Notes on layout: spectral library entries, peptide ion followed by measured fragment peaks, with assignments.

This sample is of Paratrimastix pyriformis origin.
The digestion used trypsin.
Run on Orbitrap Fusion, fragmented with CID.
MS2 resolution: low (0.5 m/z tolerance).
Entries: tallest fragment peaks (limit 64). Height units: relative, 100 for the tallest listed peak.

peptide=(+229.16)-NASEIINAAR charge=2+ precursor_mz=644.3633
228.26	3	?
230.29	11	?
300.25	3	y3-NH3
316.29	8	a1
317.14	4	?
344.30	20	b1
372.80	5	?
376.16	3	?
387.26	7	a2
414.24	11	y4-NH3
415.26	11	b2
420.30	3	?
429.29	6	?
431.25	5	y4
477.58	4	?
486.00	2	?
502.23	5	b3
521.77	12	?
527.34	6	y5-NH3
544.29	9	y5
599.08	2	?
599.81	4	?
603.48	4	?
605.64	3	?
608.76	3	?
612.64	13	?
613.90	6	?
614.67	2	?
620.29	3	?
621.62	3	?
622.44	4	?
623.20	7	?
626.30	4	?
627.27	3	?
629.31	8	?
630.22	4	?
631.34	47	b4
632.74	4	?
635.67	100	prec-H2O²⁺
636.60	3	?
657.37	23	y6
658.18	2	y6 iso1
744.35	43	b5
745.29	4	b5 iso1
761.18	3	?
786.27	7	?
851.52	6	?
857.42	28	b6
873.59	31	y8
944.66	27	y9
971.59	15	b7
1042.61	19	b8
1058.56	17	?
1059.28	3	?
1112.69	3	?
1113.62	20	b9
1114.58	5	b9 iso1
1115.78	4	?
1129.80	13	?
1130.73	16	?
1131.66	11	?
1132.73	41	?
1133.71	34	?
1134.69	3	?
Conf.: almost certain, 99%

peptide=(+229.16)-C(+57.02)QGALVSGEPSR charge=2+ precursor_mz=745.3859
230.13	12	?
341.10	6	y3-H2O
342.22	13	y3-NH3
359.12	44	y3
359.89	5	?
362.22	8	a1
390.05	17	b1
472.37	8	?
500.28	14	b2-H2O
518.30	11	b2
545.29	5	y5
575.10	5	b3
613.41	31	?
614.48	5	?
615.10	6	?
618.26	5	a4
631.37	5	?
632.19	28	y6
633.00	5	y6 iso1
636.80	6	?
646.31	22	b4
649.39	8	?
650.71	13	?
656.45	6	?
679.26	7	?
681.18	5	?
696.18	7	?
700.15	9	?
712.49	10	?
713.49	38	?
715.42	4	?
716.28	7	?
721.45	5	?
724.06	12	?
727.30	12	?
728.38	51	?
730.04	13	?
731.34	25	y7
736.18	38	prec-H2O²⁺
736.80	58	?
759.37	34	b5
769.22	9	?
809.68	7	?
844.34	11	y8
850.25	6	?
858.46	45	b6
890.71	4	?
915.64	9	y9
945.40	10	b7
972.48	23	y10
1002.63	7	b8
1100.67	25	y11
1103.65	12	?
1131.64	100	b9
1132.53	10	b9 iso1
1133.28	5	?
1260.82	22	?
1314.61	5	?
1315.57	9	b11
1331.79	18	?
1332.78	32	?
1333.76	15	?
1334.71	16	?
1335.72	15	?
Conf.: almost certain, 99%

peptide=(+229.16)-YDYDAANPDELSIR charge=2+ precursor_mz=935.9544
342.30	3	?
365.28	4	a1
393.25	7	b1
436.34	3	?
455.22	2	?
488.41	17	y4
508.33	50	b2
599.41	8	y5-H2O
616.24	3	?
617.33	65	y5
618.23	5	y5 iso1
643.34	2	a3
671.22	8	?
688.26	4	?
715.30	2	?
732.38	2	y6
785.25	3	?
786.44	100	b4
811.45	4	y7-H2O
812.45	3	?
829.49	26	y7 or a5
857.36	17	b5
882.30	4	?
900.39	4	a6
904.02	11	?
908.38	3	?
909.39	2	?
914.60	3	?
918.02	3	?
926.20	3	?
927.00	22	prec-H2O²⁺
928.49	13	b6
943.52	5	y8
960.57	4	?
1014.61	17	y9
1041.83	3	?
1042.53	50	b7
1043.67	7	b7 iso1
1085.78	100	y10
1139.46	3	b8
1182.67	3	y11-H2O
1200.68	12	y11
1201.67	3	y11 iso1
1254.67	53	b9
1255.64	11	b9 iso1
1363.69	49	y12
1364.65	6	y12 iso1
1365.53	3	?
1383.64	13	b10
1460.94	3	?
1478.73	15	y13
1479.88	4	y13 iso1
1496.69	5	b11
1565.70	3	b12-H2O
1583.72	4	b12
1641.78	5	?
1678.83	3	b13-H2O
1696.76	6	b13
1698.73	4	?
1712.85	5	?
1713.78	5	?
1714.71	10	?
1715.77	8	?
1716.76	7	?
Conf.: almost certain, 99%

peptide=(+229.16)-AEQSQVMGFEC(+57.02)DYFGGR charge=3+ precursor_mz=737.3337
289.20	29	y3
376.19	25	?
436.49	69	y4
478.21	19	?
492.26	85	?
493.25	60	?
502.15	25	y8²⁺
520.29	21	?
530.77	55	b8²⁺
537.32	59	?
538.34	82	?
539.48	22	?
558.46	17	b3
574.37	19	?
575.37	17	?
576.15	18	y9²⁺
604.47	100	y10²⁺ or b9²⁺
618.26	18	?
668.88	19	b10²⁺
669.80	30	y11²⁺
670.72	19	?
679.29	21	?
683.93	44	?
688.04	18	?
705.42	19	?
714.26	18	y6
714.99	16	?
716.02	28	?
717.19	26	?
719.27	24	y12²⁺
725.25	42	?
726.15	15	?
728.45	52	?
773.38	38	b5
822.45	24	?
823.29	17	?
824.26	24	?
852.76	16	?
868.31	22	?
869.36	19	?
872.59	56	b6
874.20	61	y7
887.96	42	b13²⁺
908.44	28	?
909.34	29	?
935.36	31	?
936.44	74	?
937.46	61	?
961.54	38	b14²⁺
967.28	17	?
968.32	22	?
969.04	22	?
980.44	23	?
981.47	55	?
982.54	63	?
989.96	16	b15²⁺
1003.55	77	b7 or y8
1018.05	24	?
1060.47	18	b8
1097.46	17	?
1207.59	47	y10 or b9
1316.68	19	?
1317.67	28	?
1318.82	51	?
Conf.: almost certain, 99%